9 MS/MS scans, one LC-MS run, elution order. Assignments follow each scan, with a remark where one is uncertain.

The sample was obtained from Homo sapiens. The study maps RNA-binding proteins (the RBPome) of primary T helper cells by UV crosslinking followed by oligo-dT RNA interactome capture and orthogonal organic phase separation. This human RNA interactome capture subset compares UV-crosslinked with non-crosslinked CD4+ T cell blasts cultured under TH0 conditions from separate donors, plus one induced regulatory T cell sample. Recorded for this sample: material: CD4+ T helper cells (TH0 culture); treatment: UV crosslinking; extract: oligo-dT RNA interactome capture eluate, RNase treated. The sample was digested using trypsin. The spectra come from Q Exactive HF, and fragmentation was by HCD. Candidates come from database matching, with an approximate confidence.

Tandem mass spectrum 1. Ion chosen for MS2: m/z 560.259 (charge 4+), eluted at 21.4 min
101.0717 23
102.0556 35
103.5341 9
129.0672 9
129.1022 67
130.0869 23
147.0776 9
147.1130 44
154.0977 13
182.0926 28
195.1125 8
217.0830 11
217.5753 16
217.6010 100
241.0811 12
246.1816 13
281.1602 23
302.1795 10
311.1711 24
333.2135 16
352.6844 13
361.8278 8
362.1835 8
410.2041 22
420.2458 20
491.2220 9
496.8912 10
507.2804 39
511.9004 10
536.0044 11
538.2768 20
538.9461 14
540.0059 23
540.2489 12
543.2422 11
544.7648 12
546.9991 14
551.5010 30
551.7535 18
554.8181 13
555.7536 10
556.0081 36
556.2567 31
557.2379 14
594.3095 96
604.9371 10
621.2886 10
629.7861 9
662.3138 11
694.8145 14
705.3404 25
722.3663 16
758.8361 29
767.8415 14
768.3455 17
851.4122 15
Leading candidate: QAVEM(+15.99)KND(-18.01)KSEEEQSSSSVK
Probability: 45%
Alternatives: QAVEM(+15.99)KNDKSE(-18.01)EEQSSSSVK - 20%; QAVEM(+15.99)KNDKS(-18.01)EEEQSSSSVK - 15%; QAVEM(+15.99)KNDKSEE(-18.01)EQSSSSVK - 10%
Positional isomers that this scan does not fully resolve.
Protein match: Heterogeneous nuclear ribonucleoproteins C1/C2 (HNRNPC, P07910)
Species: Homo sapiens
What each peak is for the leading candidate: y1 at 147.1130, y2 at 246.1816, y3 at 333.2135, y4 at 420.2458, y5 at 507.2804, y6 at 594.3095, y7 at 722.3663, y8 at 851.4122, y14++ at 768.3455, b11++ at 629.7861, b13++ at 758.8361, y1-H2O at 129.1022, y1-NH3 at 130.0869, y7-NH3 at 705.3404, y7-H2O++ at 352.6844, b2-H2O at 182.0926, b3-H2O at 281.1602, b4-H2O at 410.2041, b5-H2O at 557.2379, a1 at 101.0717, prec-H2O++++ at 555.7536, prec-NH3++++ at 556.0081, int. SE at 217.0830, immonium E at 102.0556, prec-NH3++++ isotope at 556.2567

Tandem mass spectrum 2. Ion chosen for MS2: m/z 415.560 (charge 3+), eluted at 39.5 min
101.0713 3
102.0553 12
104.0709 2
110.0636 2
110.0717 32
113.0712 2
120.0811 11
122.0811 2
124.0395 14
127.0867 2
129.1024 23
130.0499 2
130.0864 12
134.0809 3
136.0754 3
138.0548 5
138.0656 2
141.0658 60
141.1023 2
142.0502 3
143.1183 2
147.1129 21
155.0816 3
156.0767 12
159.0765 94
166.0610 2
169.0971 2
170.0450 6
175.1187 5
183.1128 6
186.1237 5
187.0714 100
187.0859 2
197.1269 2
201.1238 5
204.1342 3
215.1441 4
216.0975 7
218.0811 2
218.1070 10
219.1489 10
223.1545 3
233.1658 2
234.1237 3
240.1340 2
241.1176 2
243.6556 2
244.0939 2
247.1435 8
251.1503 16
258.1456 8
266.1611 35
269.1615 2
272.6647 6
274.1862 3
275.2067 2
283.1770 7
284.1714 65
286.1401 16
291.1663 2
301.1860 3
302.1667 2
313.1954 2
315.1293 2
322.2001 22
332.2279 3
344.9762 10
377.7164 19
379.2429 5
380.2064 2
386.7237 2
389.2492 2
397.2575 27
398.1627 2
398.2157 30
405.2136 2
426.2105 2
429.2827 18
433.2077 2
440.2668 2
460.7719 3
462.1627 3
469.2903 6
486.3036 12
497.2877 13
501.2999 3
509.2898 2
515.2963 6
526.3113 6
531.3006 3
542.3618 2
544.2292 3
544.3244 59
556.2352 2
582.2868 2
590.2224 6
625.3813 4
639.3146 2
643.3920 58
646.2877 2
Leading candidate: (+57.02)-AM(+15.99)GEQLLPGKK
Probability: 35%
Alternatives: none
What each peak is: y1 at 147.1129, y2 at 275.2067, y3 at 332.2279, y4 at 429.2827, y4++ at 215.1441, y5 at 542.3618, b4 at 462.1627, b5 at 590.2224, y1-H2O at 129.1024, y1-NH3 at 130.0864, b4-CH4SO at 398.1627, a1 at 101.0713, immonium E at 102.0553

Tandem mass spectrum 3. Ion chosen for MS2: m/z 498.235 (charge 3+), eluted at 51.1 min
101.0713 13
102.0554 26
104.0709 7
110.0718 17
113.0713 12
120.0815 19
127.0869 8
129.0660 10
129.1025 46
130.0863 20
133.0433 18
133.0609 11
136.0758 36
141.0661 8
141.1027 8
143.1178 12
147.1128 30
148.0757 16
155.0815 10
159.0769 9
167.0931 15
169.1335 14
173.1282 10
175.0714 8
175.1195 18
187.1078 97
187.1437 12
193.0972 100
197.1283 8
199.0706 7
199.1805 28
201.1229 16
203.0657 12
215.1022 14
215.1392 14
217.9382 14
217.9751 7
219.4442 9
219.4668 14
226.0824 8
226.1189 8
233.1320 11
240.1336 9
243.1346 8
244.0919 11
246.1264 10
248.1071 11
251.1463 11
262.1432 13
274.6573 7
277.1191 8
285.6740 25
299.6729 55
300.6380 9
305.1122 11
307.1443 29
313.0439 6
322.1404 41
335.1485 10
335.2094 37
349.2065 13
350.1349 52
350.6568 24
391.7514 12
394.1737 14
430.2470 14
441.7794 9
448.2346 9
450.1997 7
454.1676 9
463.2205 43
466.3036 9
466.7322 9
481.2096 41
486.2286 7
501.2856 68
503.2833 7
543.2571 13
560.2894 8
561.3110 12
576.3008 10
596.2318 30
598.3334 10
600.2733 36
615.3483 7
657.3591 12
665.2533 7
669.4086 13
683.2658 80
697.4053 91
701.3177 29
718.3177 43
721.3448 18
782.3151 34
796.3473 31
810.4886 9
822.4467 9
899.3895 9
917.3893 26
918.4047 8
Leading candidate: (+57.02)-YELISETGGSHDK
Probability: 50%
Alternatives: YE(+57.02)LISETGGSHDK - 20%
Positional isomers that this scan does not fully resolve.
What each peak is for the leading candidate: y1 at 147.1128, y2 at 262.1432, y4 at 486.2286, y5 at 543.2571, y6 at 600.2733, y6++ at 300.6380, y7 at 701.3177, y9 at 917.3893, b2 at 350.1349, b3 at 463.2205, b4 at 576.3008, y1-H2O at 129.1025, y1-NH3 at 130.0863, y9-H2O at 899.3895, y9-H2O++ at 450.1997, a1 at 193.0972, a2 at 322.1404, immonium E at 102.0554, immonium H at 110.0718, immonium Y at 136.0758

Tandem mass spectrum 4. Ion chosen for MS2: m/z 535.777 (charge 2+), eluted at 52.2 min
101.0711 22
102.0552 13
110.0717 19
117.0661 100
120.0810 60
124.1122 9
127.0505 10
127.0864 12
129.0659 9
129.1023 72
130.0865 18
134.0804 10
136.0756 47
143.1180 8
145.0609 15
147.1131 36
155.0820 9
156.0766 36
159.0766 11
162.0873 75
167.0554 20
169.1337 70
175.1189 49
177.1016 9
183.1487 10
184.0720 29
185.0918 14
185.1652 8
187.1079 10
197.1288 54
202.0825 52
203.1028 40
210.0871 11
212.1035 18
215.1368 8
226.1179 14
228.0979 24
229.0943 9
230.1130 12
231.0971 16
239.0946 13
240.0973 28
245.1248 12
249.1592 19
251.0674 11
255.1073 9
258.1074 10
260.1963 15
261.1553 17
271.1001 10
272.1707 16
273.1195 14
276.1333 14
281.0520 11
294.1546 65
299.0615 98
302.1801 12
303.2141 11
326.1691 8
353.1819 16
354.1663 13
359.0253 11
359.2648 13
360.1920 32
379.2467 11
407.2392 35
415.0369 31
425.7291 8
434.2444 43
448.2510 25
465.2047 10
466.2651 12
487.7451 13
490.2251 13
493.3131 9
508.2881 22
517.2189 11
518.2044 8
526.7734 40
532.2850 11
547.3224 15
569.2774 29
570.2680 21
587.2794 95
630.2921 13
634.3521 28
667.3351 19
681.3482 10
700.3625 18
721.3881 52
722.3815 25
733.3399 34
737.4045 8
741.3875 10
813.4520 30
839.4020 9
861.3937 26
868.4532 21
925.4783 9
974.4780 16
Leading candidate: QEILPEE(+57.02)R
Probability: 40%
Alternatives: QEILPE(+57.02)ER - 35%
Positional isomers that this scan does not fully resolve.
What each peak is for the leading candidate: y1 at 175.1189, y3 at 490.2251, y4 at 587.2794, y5 at 700.3625, y6 at 813.4520, b2 at 258.1074, b2-H2O at 240.0973, b3-H2O at 353.1819, b3-NH3 at 354.1663, b4-H2O at 466.2651, a1 at 101.0711, a2 at 230.1130, prec-H2O++ at 526.7734, immonium E at 102.0552

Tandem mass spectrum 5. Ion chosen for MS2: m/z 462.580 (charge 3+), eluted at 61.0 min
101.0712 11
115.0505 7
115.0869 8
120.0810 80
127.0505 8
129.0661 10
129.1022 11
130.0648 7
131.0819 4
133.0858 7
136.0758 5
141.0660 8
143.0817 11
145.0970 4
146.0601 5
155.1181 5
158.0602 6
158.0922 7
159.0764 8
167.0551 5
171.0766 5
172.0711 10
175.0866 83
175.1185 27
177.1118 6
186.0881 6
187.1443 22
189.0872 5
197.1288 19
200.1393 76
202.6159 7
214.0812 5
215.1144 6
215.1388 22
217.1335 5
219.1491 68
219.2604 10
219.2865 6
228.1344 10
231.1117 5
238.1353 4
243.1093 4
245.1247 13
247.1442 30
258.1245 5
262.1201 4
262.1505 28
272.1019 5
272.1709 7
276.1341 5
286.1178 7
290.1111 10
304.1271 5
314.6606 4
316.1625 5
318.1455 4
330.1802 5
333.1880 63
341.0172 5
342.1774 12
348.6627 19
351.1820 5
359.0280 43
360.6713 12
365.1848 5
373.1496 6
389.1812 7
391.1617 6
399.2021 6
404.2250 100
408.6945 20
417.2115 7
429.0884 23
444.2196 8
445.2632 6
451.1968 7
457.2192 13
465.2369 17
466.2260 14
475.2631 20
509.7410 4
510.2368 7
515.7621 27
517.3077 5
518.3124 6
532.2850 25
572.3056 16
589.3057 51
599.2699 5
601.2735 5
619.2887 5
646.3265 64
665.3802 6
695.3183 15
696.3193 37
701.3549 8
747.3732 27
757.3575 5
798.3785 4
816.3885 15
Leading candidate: ELLTLDEKD(+57.02)PR
Probability: 35%
Alternatives: none
What each peak is: y1 at 175.1185, y2 at 272.1709, y3 at 444.2196, y5 at 701.3549, y5++ at 351.1820, y6 at 816.3885, y6++ at 408.6945, y7++ at 465.2369, y8++ at 515.7621, y1-NH3 at 158.0922, y5-H2O++ at 342.1774, y6-H2O at 798.3785, a2 at 215.1388

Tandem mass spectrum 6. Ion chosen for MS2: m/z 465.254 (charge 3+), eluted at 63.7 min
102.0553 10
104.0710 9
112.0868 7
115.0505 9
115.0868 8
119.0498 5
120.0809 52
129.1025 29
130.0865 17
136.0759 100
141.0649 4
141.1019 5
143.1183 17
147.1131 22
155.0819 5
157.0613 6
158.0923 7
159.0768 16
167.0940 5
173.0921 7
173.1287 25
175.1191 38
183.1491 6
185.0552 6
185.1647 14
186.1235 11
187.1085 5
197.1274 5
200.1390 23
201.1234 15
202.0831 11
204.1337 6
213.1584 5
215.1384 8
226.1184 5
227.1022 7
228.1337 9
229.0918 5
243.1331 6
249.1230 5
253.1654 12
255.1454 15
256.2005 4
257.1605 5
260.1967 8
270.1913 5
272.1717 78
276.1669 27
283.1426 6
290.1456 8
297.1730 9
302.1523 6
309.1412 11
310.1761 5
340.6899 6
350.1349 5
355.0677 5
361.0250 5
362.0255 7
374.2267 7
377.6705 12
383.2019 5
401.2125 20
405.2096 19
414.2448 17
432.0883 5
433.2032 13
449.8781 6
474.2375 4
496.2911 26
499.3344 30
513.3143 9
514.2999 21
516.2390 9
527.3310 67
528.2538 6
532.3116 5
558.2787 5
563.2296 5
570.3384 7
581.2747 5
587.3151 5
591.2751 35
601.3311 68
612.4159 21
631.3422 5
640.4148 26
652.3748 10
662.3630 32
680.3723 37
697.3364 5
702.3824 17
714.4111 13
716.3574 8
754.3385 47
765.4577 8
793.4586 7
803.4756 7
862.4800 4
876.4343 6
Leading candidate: RISGLIYE(+57.02)ETR
Probability: 75%
Alternatives: none
What each peak is: y1 at 175.1191, y2 at 276.1669, y3 at 405.2096, y4 at 591.2751, y5 at 754.3385, y5++ at 377.6705, b2 at 270.1913, b4 at 414.2448, b5 at 527.3310, b6 at 640.4148, b7 at 803.4756, y1-NH3 at 158.0923, b2-NH3 at 253.1654, a5 at 499.3344, a6 at 612.4159, immonium E at 102.0553, immonium R-NH3 at 112.0868, immonium Y at 136.0759

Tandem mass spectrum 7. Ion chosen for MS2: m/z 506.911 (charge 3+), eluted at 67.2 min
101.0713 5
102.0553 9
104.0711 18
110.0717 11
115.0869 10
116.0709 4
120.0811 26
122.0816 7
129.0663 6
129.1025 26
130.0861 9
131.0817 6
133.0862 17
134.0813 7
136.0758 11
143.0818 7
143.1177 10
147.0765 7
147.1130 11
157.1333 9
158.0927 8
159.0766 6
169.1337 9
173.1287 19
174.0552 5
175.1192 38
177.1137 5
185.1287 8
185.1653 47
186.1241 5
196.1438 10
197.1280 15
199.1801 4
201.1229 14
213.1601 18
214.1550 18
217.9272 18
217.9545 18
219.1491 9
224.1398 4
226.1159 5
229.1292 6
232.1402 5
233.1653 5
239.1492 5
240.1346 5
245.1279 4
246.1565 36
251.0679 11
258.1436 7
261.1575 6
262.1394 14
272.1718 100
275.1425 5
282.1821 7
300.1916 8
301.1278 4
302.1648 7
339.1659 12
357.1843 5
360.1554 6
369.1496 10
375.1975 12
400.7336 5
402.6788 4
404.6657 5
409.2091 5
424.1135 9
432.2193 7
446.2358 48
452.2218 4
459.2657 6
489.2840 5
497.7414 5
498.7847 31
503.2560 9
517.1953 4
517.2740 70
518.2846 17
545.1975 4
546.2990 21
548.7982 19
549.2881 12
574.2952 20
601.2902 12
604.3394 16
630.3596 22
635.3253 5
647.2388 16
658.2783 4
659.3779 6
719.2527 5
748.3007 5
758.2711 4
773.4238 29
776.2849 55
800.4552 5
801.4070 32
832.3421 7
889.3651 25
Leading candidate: (+57.02)-SSHYDELLAAEAR
Probability: 40%
Alternatives: SSH(+57.02)YDELLAAEAR - 30%
Positional isomers that this scan does not fully resolve.
What each peak is for the leading candidate: y1 at 175.1192, y2 at 246.1565, y3 at 375.1975, y4 at 446.2358, y5 at 517.2740, y6 at 630.3596, b3 at 369.1496, b5 at 647.2388, b6 at 776.2849, b7 at 889.3651, y1-NH3 at 158.0927, y2-NH3 at 229.1292, y3-H2O at 357.1843, y11-H2O++ at 635.3253, b6-H2O at 758.2711, int. HYDE at 545.1975, immonium E at 102.0553, immonium H at 110.0717, immonium Y at 136.0758

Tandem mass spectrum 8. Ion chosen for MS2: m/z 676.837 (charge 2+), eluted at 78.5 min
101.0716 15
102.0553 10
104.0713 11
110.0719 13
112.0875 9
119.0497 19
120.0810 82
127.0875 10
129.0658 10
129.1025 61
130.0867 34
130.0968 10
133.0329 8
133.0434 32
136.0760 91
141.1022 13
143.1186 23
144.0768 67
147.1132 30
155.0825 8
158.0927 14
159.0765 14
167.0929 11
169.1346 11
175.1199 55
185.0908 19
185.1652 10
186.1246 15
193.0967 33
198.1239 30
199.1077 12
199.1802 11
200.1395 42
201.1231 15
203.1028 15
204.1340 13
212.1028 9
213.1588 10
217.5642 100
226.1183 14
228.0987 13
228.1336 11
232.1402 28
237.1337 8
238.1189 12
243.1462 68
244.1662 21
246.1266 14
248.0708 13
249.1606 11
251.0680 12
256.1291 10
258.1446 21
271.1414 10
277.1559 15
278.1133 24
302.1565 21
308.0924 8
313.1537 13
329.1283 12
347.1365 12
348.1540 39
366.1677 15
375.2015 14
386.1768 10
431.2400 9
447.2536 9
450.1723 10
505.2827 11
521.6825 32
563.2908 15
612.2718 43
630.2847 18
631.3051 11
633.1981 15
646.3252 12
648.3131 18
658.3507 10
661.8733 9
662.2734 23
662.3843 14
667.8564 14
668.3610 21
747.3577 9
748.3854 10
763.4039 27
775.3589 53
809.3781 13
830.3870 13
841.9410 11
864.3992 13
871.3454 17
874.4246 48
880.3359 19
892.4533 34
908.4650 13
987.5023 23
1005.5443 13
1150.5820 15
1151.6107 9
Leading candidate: TTYLVLDE(+57.02)ADR
Probability: 25%
Alternatives: TTYLVLDEAD(+57.02)R - 25%; TTYLVLD(+57.02)EADR - 25%
Positional isomers that this scan does not fully resolve.
What each peak is for the leading candidate: y1 at 175.1199, y5 at 662.2734, y6 at 775.3589, y7 at 874.4246, y8 at 987.5023, y9 at 1150.5820, b2 at 203.1028, b3 at 366.1677, y1-NH3 at 158.0927, b2-H2O at 185.0908, b3-H2O at 348.1540, immonium R-NH3 at 112.0875, immonium Y at 136.0760

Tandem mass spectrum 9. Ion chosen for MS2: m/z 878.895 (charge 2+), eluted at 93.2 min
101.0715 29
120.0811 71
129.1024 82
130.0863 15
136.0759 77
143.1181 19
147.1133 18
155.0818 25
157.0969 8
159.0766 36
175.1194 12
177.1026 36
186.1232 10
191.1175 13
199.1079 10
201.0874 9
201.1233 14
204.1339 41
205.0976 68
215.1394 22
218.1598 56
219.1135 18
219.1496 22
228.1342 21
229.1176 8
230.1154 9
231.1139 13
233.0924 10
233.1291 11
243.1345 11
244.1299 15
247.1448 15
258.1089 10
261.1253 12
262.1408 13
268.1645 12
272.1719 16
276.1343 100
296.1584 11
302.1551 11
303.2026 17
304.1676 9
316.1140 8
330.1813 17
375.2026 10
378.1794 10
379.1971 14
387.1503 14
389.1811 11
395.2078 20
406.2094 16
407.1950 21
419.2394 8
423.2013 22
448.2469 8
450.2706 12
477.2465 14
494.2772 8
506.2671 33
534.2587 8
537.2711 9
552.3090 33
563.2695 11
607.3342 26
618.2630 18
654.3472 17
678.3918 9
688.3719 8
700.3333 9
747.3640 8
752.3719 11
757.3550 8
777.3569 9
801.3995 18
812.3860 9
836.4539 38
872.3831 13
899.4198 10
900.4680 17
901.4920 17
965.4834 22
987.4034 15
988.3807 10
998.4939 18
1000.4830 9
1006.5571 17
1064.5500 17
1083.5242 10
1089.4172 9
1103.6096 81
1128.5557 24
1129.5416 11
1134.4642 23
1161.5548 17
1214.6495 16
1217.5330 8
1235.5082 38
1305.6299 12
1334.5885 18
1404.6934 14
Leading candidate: GFAFVTFDDH(+57.02)DSVDK
Probability: 55%
Alternatives: GFAFVTFDD(+57.02)HDSVDK - 15%
Positional isomers that this scan does not fully resolve.
What each peak is for the leading candidate: y1 at 147.1133, y2 at 262.1408, y4 at 448.2469, y5 at 563.2695, y6 at 757.3550, y7 at 872.3831, y8 at 987.4034, y9 at 1134.4642, y10 at 1235.5082, y10++ at 618.2630, y11 at 1334.5885, b2 at 205.0976, b3 at 276.1343, b4 at 423.2013, y1-H2O at 129.1024, y1-NH3 at 130.0863, y2-H2O at 244.1299, b7-H2O at 752.3719, a2 at 177.1026, a4 at 395.2078, immonium F at 120.0811